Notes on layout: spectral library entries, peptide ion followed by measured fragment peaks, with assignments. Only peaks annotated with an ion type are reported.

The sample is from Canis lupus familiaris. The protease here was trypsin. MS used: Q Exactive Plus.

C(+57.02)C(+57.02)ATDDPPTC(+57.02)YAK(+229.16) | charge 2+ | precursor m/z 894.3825
133.043 285 a1
171.112 39 int PT-CO
173.092 50 int AT
199.107 41 int PT
204.081 100 int C(+57.02)A-CO
230.170 308 whole tag
232.076 69 int C(+57.02)A
262.084 36 int TC(+57.02)
293.073 105 a2
296.161 62 int PPT
315.111 34 int C(+57.02)AT-H2O
321.068 471 b2
332.109 49 int TDD
333.121 46 int C(+57.02)AT
376.275 433 y1
392.105 338 b3
447.313 349 y2
448.147 41 int C(+57.02)ATD
456.188 35 int PPTC(+57.02)
475.142 51 b4-H2O
484.757 117 y6 2+
493.152 53 b4
533.283 718 y7 2+
590.165 37 b5-H2O
608.178 53 b5
610.375 289 y3
619.250 44 int PPTC(+57.02)Y
690.287 37 int PPTC(+57.02)YA
705.196 56 b6-H2O
723.205 59 b6
770.407 225 y4
871.456 165 y5
968.505 378 y6
1065.559 999 y7
1180.593 85 y8
1295.609 50 y9
Confidence in the match: confident, 99%

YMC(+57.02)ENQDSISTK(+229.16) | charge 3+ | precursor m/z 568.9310
101.071 50 imm. Q
104.053 47 imm. M
133.043 399 imm. C(cam)
136.076 359 imm. Y
230.170 416 whole tag
267.116 287 a2
295.110 106 b2
376.276 449 y1
404.123 83 int C(+57.02)EN
455.142 122 b3
459.316 45 y2-H2O
477.323 357 y2
546.350 57 y3-H2O
564.356 999 y3
677.440 111 y4
764.477 41 y5
Confidence in the match: confident, 99%

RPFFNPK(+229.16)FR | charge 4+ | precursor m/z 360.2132
112.087 78 imm. R-NH3
120.081 999 imm. F
157.108 45 y1-H2O
158.092 66 y1-NH3
175.119 184 y1
217.133 31 int PF-CO
230.170 207 whole tag
237.134 58 b2-NH3
245.128 17 int PF
254.160 173 b2
262.118 14 int FN
305.160 21 y2-NH3
322.187 92 y2
340.226 60 y3 2+
373.234 70 a3
380.239 39 y4-NH3 2+
383.218 63 b3-H2O
388.752 414 y4 2+
401.229 228 b3
437.259 16 y5-NH3 2+
445.773 62 y5 2+
455.319 21 int PK(+229.16)
519.308 17 y6 2+
520.303 87 a4
548.298 92 b4
Confidence in the match: confident, 99%

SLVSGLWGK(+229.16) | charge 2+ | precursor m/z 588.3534
145.061 24 int SG
159.092 251 imm. W
159.111 33 int VS-CO
169.097 30 int VS-H2O
173.128 999 a2
185.164 25 int LV-CO
187.108 111 int VS
201.123 755 b2
213.160 16 int LV
226.118 121 int VSG-H2O
230.170 271 whole tag
240.133 32 int SGL-H2O
244.129 78 int VSG
258.144 64 int SGL
282.181 42 b3-H2O
300.194 88 b3
357.213 20 int LVSG
376.276 292 y1
387.223 20 b4
426.233 55 b5-H2O
433.297 950 y2
539.318 21 b6-H2O
602.355 29 y3-NH3
619.376 885 y3
732.459 106 y4
789.482 210 y5
876.513 346 y6
975.576 47 y7
Confidence in the match: confident, 99%

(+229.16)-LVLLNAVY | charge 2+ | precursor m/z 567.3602
136.076 376 imm. Y
158.092 66 int NA-CO
182.081 162 y1
186.088 53 int NA
228.134 142 int LN
230.170 467 whole tag
281.152 55 y2
343.254 214 b1
442.322 485 b2
555.407 999 b3
668.492 634 b4
782.532 654 b5
853.567 310 b6
Confidence in the match: confident, 99%